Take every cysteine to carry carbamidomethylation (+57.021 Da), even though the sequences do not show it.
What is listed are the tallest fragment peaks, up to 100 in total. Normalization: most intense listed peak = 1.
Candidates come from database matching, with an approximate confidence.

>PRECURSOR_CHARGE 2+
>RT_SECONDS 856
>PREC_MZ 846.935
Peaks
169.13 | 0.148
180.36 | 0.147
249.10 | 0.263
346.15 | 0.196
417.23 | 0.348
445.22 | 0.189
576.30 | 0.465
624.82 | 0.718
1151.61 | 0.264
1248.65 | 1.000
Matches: {"Q(-17.03)HPVPPPAQNQNQVR": "40%"}
Precursor neutral mass: 1691.855 Da
Peaks accounted for:
m/z 249.10: b2
m/z 346.15: b3
m/z 417.23: a4
m/z 445.22: b4
m/z 576.30: y10^2
m/z 624.82: y11^2
m/z 1151.61: y10
m/z 1248.65: y11

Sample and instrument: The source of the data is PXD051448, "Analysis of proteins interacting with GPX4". Sampled organism(s): Homo sapiens. Conditions of this sample: strain: A375; material: cell lysate; genotype: overexpression of Flag-GPX4; extract: anti-Flag immunoprecipitation. The protease here was trypsin. Mass spectrometer: LTQ Orbitrap. Fragmentation method: HCD.